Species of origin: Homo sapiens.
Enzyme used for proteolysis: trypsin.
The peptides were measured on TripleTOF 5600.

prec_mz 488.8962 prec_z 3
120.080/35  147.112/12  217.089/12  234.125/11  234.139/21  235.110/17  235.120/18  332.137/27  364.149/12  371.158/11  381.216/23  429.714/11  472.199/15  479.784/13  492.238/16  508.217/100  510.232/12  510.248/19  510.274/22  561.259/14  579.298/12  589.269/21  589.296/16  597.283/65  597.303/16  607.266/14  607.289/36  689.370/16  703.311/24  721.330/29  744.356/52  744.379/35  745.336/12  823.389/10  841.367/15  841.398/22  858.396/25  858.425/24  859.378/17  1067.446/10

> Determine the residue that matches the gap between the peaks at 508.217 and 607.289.
With a residue mass of 99.068, valine (V) matches the gap of 99.072.

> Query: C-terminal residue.
K, lysine.

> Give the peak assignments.
147.112 -> y1, 381.216 -> y3, 510.248 -> y4, 597.283 -> y5, 744.356 -> y6, 858.396 -> y7, 235.120 -> b2, 508.217 -> b5, 607.289 -> b6, 721.330 -> b7, 492.238 -> y4-H2O, 841.367 -> y7-NH3, 332.137 -> b3-H2O, 589.269 -> b6-H2O, 703.311 -> b7-H2O, 1067.446 -> b10-NH3, 607.266 -> b11-H2O++, 364.149 -> int. FSE, 371.158 -> int. PDAS, 120.080 -> imm. F

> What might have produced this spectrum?
1. HPDASVNFSEFSK, 99%

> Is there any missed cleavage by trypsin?
No missed cleavages.

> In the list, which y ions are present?
y1, y3, y4, y5, y6 and y7.